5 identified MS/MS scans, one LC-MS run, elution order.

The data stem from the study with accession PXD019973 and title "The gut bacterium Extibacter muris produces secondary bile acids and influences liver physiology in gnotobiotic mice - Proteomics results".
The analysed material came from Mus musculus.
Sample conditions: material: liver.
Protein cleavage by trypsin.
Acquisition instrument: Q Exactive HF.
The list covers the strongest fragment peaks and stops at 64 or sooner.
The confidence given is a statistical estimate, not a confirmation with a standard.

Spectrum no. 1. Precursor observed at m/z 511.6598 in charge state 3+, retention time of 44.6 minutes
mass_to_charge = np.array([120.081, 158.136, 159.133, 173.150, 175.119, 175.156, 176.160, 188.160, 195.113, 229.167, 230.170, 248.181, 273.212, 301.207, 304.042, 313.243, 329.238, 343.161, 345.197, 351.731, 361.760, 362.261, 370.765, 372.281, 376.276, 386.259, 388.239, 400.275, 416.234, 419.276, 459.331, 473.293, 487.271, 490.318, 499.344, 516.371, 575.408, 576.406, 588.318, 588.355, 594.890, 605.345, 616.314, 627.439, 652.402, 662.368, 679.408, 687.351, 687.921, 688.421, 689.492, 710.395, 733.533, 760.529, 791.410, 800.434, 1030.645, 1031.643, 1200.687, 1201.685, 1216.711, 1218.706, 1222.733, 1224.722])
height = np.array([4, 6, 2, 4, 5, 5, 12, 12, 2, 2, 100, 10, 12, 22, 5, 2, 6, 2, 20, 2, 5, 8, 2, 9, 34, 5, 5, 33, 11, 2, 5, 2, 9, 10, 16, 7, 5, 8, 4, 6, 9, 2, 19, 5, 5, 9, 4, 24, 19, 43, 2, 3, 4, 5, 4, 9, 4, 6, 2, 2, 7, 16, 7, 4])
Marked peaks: 376.276 -> y1 +K(tmt) | 733.533 -> y2 +K(tmt) | 459.331 -> y4 2+ +AI | 594.890 -> y7 2+ +AAE | 345.197 -> b1 +(tmt)-D | 416.234 -> b2 +A | 487.271 -> b3 +A | 616.314 -> b4 +E | 687.351 -> b5 +A | 800.434 -> b6 +I | 388.239 -> a2 | 588.318 -> a4 | 343.161 -> internal-AAEA | 230.170 -> whole tag
Hits:
1. (tmt)-DAAEAIK(tmt)K(tmt) - 0.99
PTMs: a TMT 6/10/11-plex tag on the N-terminus, a TMT 6/10/11-plex tag on K7 and a TMT 6/10/11-plex tag on K8 | Bond coverage: 7 of 7 | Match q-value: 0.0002 | From protein: Isocitrate dehydrogenase [NADP] cytoplasmic (Idh1, O88844)

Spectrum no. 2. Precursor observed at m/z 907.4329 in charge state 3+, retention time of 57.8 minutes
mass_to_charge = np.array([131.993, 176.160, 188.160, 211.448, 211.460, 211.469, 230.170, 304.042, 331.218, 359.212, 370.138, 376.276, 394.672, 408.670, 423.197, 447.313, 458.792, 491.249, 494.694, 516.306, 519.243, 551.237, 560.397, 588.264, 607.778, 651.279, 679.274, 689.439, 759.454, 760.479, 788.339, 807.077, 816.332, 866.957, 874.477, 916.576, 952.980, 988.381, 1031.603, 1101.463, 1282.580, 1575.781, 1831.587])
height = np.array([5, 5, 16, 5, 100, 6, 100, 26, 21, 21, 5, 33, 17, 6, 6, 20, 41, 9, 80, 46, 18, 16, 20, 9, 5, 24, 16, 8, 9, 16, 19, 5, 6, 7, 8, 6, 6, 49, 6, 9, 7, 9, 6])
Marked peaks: 376.276 -> y1 +K(tmt) | 447.313 -> y2 +A | 560.397 -> y3 +L | 689.439 -> y4 +E | 760.479 -> y5 +A | 916.576 -> y6 +R | 458.792 -> y6 2+ | 1031.603 -> y7 +D | 516.306 -> y7 2+ | 866.957 -> y13 2+ | 952.980 -> y15 2+ +GD | 359.212 -> b1 +(tmt)-E | 519.243 -> b2 +C(cam) | 679.274 -> b3 +C(cam) | 816.332 -> b4 +H | 408.670 -> b4 2+ | 988.381 -> b6 +GD | 494.694 -> b6 2+ | 1101.463 -> b7 +L | 551.237 -> b7 2+ | 607.778 -> b8 2+ +L | 331.218 -> a1 | 491.249 -> a2 | 651.279 -> a3 | 788.339 -> a4 | 423.197 -> internal-HGDL | 230.170 -> whole tag
Hits:
1. (tmt)-EC(cam)C(cam)HGDLLEC(cam)ADDRAELAK(tmt) - 0.99
PTMs: a TMT 6/10/11-plex tag on the N-terminus, carbamidomethylation on C2, carbamidomethylation on C3, carbamidomethylation on C10 and a TMT 6/10/11-plex tag on K19 | Bond coverage: 14 of 18 | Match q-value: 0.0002 | From protein: Albumin (Alb, P07724)

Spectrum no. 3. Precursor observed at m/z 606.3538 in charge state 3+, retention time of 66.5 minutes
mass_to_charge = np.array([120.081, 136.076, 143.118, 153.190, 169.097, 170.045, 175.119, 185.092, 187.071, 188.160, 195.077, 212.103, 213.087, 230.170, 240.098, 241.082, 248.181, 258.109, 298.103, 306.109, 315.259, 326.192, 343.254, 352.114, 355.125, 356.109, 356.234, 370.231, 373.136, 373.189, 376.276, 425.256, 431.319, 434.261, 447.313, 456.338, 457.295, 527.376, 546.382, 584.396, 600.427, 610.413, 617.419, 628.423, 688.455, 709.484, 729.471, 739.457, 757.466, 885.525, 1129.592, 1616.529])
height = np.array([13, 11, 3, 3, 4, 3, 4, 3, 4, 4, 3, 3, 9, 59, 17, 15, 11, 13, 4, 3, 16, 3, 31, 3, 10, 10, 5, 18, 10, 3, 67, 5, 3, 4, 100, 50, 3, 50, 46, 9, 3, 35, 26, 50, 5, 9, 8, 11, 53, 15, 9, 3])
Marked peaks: 376.276 -> y1 +K(tmt) | 447.313 -> y2 +A | 546.382 -> y3 +V | 617.419 -> y4 +A | 688.455 -> y5 +A | 343.254 -> b1 +(tmt)-L | 456.338 -> b2 +L | 527.376 -> b3 +A | 628.423 -> b4 +T | 757.466 -> b5 +E | 885.525 -> b6 +Q | 1129.592 -> b8 +ED | 610.413 -> b4-H2O | 739.457 -> b5-H2O | 315.259 -> a1 | 600.427 -> a4 | 729.471 -> a5 | 187.071 -> internal-DA | 240.098 -> internal-EQ-H2O | 258.109 -> internal-EQ | 355.125 -> internal-QED-H2O | 373.136 -> internal-QED | 230.170 -> whole tag
Hits:
1. (tmt)-LLATEQEDAAVAK(tmt) - 0.99
PTMs: a TMT 6/10/11-plex tag on the N-terminus and a TMT 6/10/11-plex tag on K13 | Bond coverage: 11 of 12 | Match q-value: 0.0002 | From protein: Ribosome-binding protein 1 (Rrbp1, Q99PL5)

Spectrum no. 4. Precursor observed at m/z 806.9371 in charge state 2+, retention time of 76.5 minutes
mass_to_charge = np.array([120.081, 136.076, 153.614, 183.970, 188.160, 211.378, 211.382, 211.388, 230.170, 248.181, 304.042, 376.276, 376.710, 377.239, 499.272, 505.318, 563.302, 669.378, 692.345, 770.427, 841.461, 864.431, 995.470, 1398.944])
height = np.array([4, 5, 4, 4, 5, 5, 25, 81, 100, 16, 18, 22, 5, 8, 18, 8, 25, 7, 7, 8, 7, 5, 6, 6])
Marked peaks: 376.276 -> y1 +K(tmt) | 505.318 -> y2 +E | 377.239 -> b1 +(tmt)-F | 563.302 -> b3 +AD | 692.345 -> b4 +E | 864.431 -> b6 +TA | 995.470 -> b7 +M | 120.081 -> imm F | 230.170 -> whole tag
Hits:
1. (tmt)-FADETAMLEK(tmt) - 0.99
PTMs: a TMT 6/10/11-plex tag on the N-terminus and a TMT 6/10/11-plex tag on K10 | Bond coverage: 7 of 9 | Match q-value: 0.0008 | From protein: Prolyl-tRNA synthetase associated domain-containing protein 1 (Prorsd1, Q9D820)

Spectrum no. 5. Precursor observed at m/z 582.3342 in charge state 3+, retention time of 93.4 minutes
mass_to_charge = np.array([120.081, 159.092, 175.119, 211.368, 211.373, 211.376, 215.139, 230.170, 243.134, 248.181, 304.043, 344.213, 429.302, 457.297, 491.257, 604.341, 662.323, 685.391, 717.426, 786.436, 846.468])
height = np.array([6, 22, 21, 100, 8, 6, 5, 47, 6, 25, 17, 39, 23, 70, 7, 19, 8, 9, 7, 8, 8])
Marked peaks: 175.119 -> y1 +R | 491.257 -> y4 +QST | 604.341 -> y5 +L | 717.426 -> y6 +L | 846.468 -> y7 +E | 344.213 -> b1 +(tmt)-N | 457.297 -> b2 +I | 685.391 -> b4 +PM | 786.436 -> b5 +T | 429.302 -> a2 | 215.139 -> internal-TL | 243.134 -> internal-LE | 230.170 -> whole tag
Hits:
1. (tmt)-NIPMTLELLQSTR - 0.99
PTMs: a TMT 6/10/11-plex tag on the N-terminus | Bond coverage: 9 of 12 | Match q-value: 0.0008 | From protein: Transcription elongation factor A protein 1 (Tcea1, P10711)